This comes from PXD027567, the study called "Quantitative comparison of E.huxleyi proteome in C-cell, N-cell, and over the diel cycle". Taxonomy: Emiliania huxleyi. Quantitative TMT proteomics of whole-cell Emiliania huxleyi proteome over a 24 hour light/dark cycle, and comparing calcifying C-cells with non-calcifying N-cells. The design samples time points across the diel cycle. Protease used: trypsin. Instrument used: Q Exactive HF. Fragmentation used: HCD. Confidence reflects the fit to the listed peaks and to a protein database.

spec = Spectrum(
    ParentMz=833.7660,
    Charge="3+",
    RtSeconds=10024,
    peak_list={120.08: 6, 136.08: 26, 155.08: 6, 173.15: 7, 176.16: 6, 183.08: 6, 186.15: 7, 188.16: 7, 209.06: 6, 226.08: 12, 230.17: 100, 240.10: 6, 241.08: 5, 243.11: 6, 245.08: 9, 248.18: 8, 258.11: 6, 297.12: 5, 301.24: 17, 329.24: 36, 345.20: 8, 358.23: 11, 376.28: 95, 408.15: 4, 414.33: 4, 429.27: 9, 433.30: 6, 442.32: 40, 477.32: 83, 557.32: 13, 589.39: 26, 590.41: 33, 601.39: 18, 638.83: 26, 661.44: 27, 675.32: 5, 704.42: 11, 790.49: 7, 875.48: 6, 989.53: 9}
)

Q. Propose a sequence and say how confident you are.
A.
  (tmt)-VIFN(deam)GNNYDEANQEALTK(tmt) - firm, 98%

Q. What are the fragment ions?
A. [(120.08, "Imm-F"), (136.08, "Imm-Y"), (230.17, "intact tag"), (240.10, "int(QE-H2O)"), (243.11, "int(NQ)"), (245.08, "int(DE)"), (258.11, "int(QE)"), (301.24, "a1"), (329.24, "b1"), (376.28, "y1"), (414.33, "a2"), (442.32, "b2"), (477.32, "y2"), (589.39, "b3"), (590.41, "y3"), (661.44, "y4"), (704.42, "b4"), (790.49, "y5"), (875.48, "b6"), (989.53, "b7")]

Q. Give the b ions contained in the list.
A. b1, b2, b3, b4, b6 and b7.

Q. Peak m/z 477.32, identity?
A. For m/z 477.32, the assignment is y2: the last 2 residues (TK), charge 1+.

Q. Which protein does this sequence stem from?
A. GS catalytic domain-containing protein (EHUX00137_LOCUS23940, A0A7S3SNW3), residues 546 to 563 (other genes whose proteins hold it: 1).

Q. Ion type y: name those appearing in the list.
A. y1, y2, y3, y4 and y5.